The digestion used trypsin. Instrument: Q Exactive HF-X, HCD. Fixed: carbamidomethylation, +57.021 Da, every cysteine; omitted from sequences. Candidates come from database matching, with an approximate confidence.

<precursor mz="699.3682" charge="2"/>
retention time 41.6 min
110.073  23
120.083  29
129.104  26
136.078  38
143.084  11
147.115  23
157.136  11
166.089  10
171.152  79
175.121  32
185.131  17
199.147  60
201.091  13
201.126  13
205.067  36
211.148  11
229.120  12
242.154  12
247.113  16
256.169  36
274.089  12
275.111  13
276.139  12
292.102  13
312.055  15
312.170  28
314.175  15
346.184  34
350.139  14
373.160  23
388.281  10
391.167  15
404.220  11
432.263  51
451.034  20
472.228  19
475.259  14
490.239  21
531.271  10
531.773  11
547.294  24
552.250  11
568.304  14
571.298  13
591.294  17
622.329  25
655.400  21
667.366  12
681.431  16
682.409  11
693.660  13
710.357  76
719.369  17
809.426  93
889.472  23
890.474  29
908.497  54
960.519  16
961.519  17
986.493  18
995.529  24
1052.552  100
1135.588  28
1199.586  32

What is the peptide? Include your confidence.
VVM[Oxidation]GSVVYDGSLR
Estimated probability: 99%

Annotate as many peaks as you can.
136.078 immonium Y, 171.152 a2, 175.121 y1, 199.147 b2, 201.126 internal SL, 205.067 internal M[Oxidation]G, 247.113 internal VM[Oxidation], 274.089 internal M[Oxidation]GS-H2O, 292.102 internal M[Oxidation]GS, 346.184 b3, 391.167 internal VM[Oxidation]GS, 432.263 y4, 472.228 b5-H2O, 490.239 b5, 547.294 y5, 571.298 b6-H2O, 591.294 y11-H2O²⁺, 667.366 prec-CH4SO²⁺, 710.357 y6, 809.426 y7, 908.497 y8, 995.529 y9, 1052.552 y10, 1135.588 y11-CH4SO, 1199.586 y11